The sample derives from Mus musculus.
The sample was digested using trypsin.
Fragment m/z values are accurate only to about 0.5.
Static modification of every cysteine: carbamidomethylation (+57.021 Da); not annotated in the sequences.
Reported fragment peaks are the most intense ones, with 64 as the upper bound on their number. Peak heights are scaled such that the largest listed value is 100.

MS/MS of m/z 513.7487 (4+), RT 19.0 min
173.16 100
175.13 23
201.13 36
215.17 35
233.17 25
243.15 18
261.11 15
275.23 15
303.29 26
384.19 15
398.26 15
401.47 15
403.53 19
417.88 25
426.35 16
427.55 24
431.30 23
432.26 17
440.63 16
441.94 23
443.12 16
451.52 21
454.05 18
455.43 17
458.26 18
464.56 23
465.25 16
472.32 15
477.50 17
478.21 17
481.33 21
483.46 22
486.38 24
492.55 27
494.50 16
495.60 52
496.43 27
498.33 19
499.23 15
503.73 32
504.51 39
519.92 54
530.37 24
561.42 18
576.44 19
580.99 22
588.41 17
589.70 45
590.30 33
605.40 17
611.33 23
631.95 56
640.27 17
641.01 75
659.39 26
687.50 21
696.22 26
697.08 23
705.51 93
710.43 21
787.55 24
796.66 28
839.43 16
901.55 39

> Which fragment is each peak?
173.16 -> a2; 201.13 -> b2; 275.23 -> y2; 403.53 -> y3; 486.38 -> y4-H2O; 503.73 -> y9^2+; 504.51 -> y4; 530.37 -> b5; 561.42 -> y10^2+; 588.41 -> y5-NH3; 589.70 -> y11^2+; 605.40 -> y5

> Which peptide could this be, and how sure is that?
TVLESGGETGDGDNDTTKKK (confidence 99%)

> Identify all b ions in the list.
b2 and b5.

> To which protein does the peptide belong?
H/ACA ribonucleoprotein complex subunit DKC1 (Dkc1, Q9ESX5), residues 477 to 496.